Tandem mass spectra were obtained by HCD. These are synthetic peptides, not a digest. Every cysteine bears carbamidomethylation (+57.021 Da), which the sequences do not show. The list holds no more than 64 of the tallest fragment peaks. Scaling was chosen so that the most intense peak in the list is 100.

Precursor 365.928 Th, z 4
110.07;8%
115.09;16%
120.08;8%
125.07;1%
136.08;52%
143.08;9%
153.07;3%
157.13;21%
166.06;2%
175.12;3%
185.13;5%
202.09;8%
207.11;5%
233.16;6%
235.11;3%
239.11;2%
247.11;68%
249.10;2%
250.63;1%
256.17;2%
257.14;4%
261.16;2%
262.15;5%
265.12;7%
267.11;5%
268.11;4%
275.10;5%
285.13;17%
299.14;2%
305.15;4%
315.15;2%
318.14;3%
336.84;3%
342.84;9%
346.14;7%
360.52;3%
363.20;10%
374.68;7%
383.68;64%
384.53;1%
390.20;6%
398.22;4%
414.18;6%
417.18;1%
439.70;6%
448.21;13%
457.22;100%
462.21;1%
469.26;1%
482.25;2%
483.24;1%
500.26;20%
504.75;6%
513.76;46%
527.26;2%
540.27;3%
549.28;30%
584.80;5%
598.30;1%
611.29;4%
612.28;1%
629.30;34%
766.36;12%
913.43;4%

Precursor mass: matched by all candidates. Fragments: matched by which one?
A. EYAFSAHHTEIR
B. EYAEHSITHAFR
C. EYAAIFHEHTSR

Which one? C, EYAAIFHEHTSR.

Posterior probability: 0.99
Fragment ions:
y1 175.12
y2 262.15
y3 363.20
y4 500.26
y4++ 250.63
y5 629.30
y5++ 315.15
y6 766.36
y6++ 383.68
y7 913.43
y7++ 457.22
y7+++ 305.15
y8++ 513.76
y8+++ 342.84
y9++ 549.28
y10++ 584.80
y10+++ 390.20
y4-H2O 482.25
y5-H2O 611.29
y6-H2O++ 374.68
y7-H2O++ 448.21
y8-H2O++ 504.75
y9-H2O++ 540.27
b2-H2O 275.10
b3-H2O 346.14
b4-H2O 417.18
a2 265.12
internal AA-CO 115.09
internal AA 143.08
internal AI-CO 157.13
internal AI 185.13
internal YA-CO 207.11
internal IF-CO 233.16
internal YA 235.11
internal HT 239.11
internal HE-H2O 249.10
internal AAI 256.17
internal FH-CO 257.14
internal IF 261.16
internal HE 267.11
internal FH 285.13
internal IFH 398.22
internal FHE 414.18
internal AIFH 469.26
internal IFHE 527.26
imm H 110.07
imm F 120.08
imm Y 136.08